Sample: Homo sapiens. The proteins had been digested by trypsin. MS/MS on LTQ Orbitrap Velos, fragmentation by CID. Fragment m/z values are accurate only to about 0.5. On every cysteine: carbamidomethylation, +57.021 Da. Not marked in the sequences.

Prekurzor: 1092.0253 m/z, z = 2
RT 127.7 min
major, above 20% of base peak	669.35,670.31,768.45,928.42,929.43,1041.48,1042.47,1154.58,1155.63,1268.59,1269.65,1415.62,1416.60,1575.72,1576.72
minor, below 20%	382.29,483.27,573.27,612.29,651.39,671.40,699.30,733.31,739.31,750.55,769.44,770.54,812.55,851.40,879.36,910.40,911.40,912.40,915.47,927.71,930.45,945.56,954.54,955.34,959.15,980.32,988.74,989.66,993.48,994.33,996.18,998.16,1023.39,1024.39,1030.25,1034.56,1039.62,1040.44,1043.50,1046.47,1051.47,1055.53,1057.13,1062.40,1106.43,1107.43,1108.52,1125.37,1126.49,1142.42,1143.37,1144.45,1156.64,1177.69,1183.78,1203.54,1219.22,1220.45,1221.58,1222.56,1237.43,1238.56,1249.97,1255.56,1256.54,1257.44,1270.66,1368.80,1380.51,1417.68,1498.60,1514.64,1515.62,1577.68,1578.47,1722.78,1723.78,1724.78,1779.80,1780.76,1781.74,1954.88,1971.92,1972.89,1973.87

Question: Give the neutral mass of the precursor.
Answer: 2182.036 Da. Working: subtract the proton mass 1.00728 from the m/z, then multiply by 2.

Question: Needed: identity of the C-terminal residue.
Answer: Lysine, written K.

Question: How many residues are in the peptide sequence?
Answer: 20 residues in total.

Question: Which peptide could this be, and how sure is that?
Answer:
1) STSQGFCFNILCVGETGIGK[+8.0142] (prob. 99%)

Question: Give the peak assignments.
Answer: {"382.29": "y4", "483.27": "y5", "612.29": "y6", "651.39": "y7-H2O", "669.35": "y7", "670.31": "y7 iso1", "768.45": "y8", "769.44": "y8 iso1", "910.40": "y9-H2O", "911.40": "y9-NH3", "912.40": "y9-NH3 iso1", "928.42": "y9", "929.43": "y9 iso1", "954.54": "y17++", "998.16": "y18++", "1041.48": "y10", "1042.47": "y10 iso1", "1125.37": "b10-NH3", "1126.49": "b10-NH3 iso1", "1142.42": "b10", "1143.37": "b10 iso1", "1154.58": "y11", "1155.63": "y11 iso1", "1237.43": "b11-H2O", "1238.56": "b11-NH3", "1255.56": "b11", "1256.54": "b11 iso1", "1268.59": "y12", "1269.65": "y12 iso1", "1415.62": "y13 or b12", "1514.64": "b13", "1575.72": "y14", "1576.72": "y14 iso1", "1722.78": "y15", "1779.80": "y16", "1780.76": "y16 iso1", "1954.88": "b18-NH3", "1971.92": "b18", "1972.89": "b18 iso1"}

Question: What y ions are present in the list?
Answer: y4, y5, y6, y7, y8, y9, y10, y11, y12, y14, y15, y16, y17 and y18.

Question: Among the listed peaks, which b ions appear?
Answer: b10, b11, b13 and b18.

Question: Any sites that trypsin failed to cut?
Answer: There are none.